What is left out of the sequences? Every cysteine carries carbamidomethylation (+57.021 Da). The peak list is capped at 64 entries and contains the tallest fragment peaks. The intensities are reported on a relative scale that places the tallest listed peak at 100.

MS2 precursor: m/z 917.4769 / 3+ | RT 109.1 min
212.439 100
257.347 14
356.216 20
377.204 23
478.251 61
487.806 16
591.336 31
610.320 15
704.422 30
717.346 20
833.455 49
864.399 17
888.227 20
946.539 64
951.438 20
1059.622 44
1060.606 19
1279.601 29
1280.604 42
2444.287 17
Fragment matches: [(356.216, "internal LLE"), (377.204, "y3"), (478.251, "y4"), (591.336, "y5"), (704.422, "y6"), (717.346, "b6"), (833.455, "y7"), (864.399, "b7"), (946.539, "y8"), (951.438, "b8"), (1059.622, "y9")]
Possible identities: {"VIGM(ox)HYFSPVDK(ac)MQLLEIITTEK": "90%"}
PTMs: oxidation on M4 and acetylation on K12; Bonds covered: 10 of 22; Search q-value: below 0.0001; Protein match: Trifunctional enzyme subunit alpha, mitochondrial (HADHA, P40939); Taxon: Homo sapiens; Order not fixed by the main ion series: V1-Y6, P9-Q14, T21-K23

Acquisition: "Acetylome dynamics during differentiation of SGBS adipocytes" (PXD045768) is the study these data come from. This one is from Homo sapiens. The study follows how protein lysine acetylation changes as human SGBS preadipocytes differentiate into mature adipocytes. Cells were sampled at the start of differentiation (day 0), at an intermediate stage (day 6) and at the end (day 12), in triplicate. Acetylated peptides were enriched and measured by label-free proteomics alongside the complementary proteome. Sample conditions: strain: SGBS; material: differentiating adipocytes (cells); treatment: adipogenic differentiation; extract: acetyl-lysine immunoaffinity enriched peptides. The enzyme used for digestion was trypsin. Analysis was carried out on Q Exactive HF.